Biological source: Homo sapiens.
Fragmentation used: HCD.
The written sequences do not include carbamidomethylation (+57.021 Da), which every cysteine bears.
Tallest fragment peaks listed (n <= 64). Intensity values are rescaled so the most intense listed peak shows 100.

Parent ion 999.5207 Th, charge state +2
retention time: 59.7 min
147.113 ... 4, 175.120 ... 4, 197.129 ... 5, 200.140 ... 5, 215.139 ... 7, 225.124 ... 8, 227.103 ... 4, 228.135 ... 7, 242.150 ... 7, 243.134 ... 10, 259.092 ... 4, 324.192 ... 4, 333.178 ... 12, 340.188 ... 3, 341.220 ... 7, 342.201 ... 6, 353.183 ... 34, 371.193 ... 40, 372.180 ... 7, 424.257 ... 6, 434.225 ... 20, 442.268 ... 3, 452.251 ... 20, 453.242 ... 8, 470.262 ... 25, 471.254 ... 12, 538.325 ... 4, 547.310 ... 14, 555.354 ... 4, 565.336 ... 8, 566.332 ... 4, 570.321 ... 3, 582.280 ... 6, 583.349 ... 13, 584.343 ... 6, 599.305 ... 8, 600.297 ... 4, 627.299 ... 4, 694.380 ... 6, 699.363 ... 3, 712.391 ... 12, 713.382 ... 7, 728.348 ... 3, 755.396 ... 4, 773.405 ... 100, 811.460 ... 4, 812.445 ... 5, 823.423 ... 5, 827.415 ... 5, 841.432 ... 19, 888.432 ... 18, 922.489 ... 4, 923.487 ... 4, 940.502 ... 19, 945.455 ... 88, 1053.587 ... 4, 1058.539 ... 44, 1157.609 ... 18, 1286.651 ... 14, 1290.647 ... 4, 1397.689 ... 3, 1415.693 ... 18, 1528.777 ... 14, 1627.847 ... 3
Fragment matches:
y1 +K: 147.113
y3 +GE: 333.178
y4 +T: 434.225
y5 +L: 547.310
y7 +PE: 773.405
y8 +D: 888.432
y9 +G: 945.455
y10 +L: 1058.539
y11 +V: 1157.609
y12 +E: 1286.651
y13 +E: 1415.693
y14 +L: 1528.777
y15 +V: 1627.847
b2 +EL: 243.134
b3 +Q: 371.193
b4 +V: 470.262
b5 +L: 583.349
b6 +E: 712.391
b7 +E: 841.432
b8 +V: 940.502
b9 +L: 1053.587
y7-H2O: 755.396
y13-H2O: 1397.689
b2-H2O: 225.124
b3-H2O: 353.183
b4-H2O: 452.251
b5-H2O: 565.336
b6-H2O: 694.380
b7-H2O: 823.423
b8-H2O: 922.489
a2: 215.139
a4: 442.268
a5: 555.354
QV-CO internal: 200.140
PE internal: 227.103
QV internal: 228.135
LQ internal: 242.150
EE internal: 259.092
VLE-H2O internal: 324.192
PEL internal: 340.188
LQV internal: 341.220
VLE internal: 342.201
LEE internal: 372.180
PELTGE internal: 627.299
b8-H2O isotope: 923.487
Best match: ELQVLEEVLGDPELTGEK
Confidence: 0.99
Modifications: none; Molecular formula: C87H144N20O33; Calculated monoisotopic mass: 1997.0205 Da; Precursor mass error: +3.2 ppm; Cleavages seen: 14 of 17; Protein match: Connector enhancer of kinase suppressor of ras 1 (CNKSR1, Q969H4); Observed mass: 1997.027 Da; Residues the ladder does not order: E1-L2, P12-E13, G16-E17